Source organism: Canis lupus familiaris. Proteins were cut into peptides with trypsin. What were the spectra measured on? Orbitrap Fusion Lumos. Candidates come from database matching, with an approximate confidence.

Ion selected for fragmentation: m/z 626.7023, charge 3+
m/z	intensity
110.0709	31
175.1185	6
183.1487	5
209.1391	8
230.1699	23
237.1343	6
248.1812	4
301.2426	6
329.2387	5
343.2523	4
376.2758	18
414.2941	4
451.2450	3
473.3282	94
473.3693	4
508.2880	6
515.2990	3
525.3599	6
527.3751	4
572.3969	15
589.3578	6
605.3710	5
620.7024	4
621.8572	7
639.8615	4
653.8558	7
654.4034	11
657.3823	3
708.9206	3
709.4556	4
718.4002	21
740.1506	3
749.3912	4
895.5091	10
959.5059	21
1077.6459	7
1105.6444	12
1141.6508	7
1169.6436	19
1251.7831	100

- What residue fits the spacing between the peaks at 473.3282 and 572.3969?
  The match is valine (V): gap 99.0687, residue mass 99.0684.

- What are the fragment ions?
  {"y1": 376.2758, "y2": 473.3282, "y3": 572.3969, "y4": 709.4556, "b1": 329.2387, "b3": 589.3578, "b4": 718.4002, "b7": 959.5059, "b9": 1169.6436, "b10++": 653.8558, "b3-CH4SO": 525.3599, "b4-CH4SO": 654.4034, "b7-CH4SO": 895.5091, "b9-CH4SO": 1105.6444, "a1": 301.2426, "a9": 1141.6508, "precursor-CH4SO+++": 605.3710, "precursor-H2O+++": 620.7024, "HV-CO internal": 209.1391, "HV internal": 237.1343, "imm(H)": 110.0709, "cleaved tag": 230.1699}

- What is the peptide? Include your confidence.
  [TMT6plex]-VM[Oxidation]IEPSGPIHVPK[TMT6plex]
P(correct): 0.99
Also possible: n/a

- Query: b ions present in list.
  b1, b3, b4, b7, b9 and b10.

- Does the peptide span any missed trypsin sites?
  Count: 0.

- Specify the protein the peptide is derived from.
  Nephronectin (NPNT, A0A8C0PFG6), residues 307 to 319 (not unique: other genes encoding it, 5).